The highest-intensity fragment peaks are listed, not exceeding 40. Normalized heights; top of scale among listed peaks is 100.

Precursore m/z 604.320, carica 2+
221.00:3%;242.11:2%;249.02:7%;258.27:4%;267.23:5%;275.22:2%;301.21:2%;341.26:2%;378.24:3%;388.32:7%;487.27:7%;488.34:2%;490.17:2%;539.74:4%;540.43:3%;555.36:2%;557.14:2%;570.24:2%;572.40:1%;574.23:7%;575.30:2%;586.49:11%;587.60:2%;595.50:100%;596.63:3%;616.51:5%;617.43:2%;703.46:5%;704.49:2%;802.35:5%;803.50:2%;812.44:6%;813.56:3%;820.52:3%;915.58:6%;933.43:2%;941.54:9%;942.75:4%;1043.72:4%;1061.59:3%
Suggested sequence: VSSNGIFDLQK, 90%
Modified residues: none
Formula: C53H86N14O18
Intensity explained: 51%
Bonds covered: 2 of 10
Species: Homo sapiens
Observed mass: 1206.625 Da
Residues whose order the peaks leave open: V1-L9
Fragment assignments: {"parent-H2O++": 595.50, "b9-H2O+": 915.58, "b8-H2O+": 802.35, "y2-NH3+": 258.27, "b10-H2O+": 1043.72, "b10+": 1061.59, "b6-H2O+": 540.43, "b9+": 933.43, "y2+": 275.22}

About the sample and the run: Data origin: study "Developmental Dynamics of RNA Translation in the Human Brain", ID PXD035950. The origin of the sample is Homo sapiens. Experimental condition: material: cerebral cortex; time: prenatal. Cleavage enzyme: trypsin. The instrument was LTQ Orbitrap Velos, and the fragmentation method was CID. Fragment tolerance: 0.5 m/z.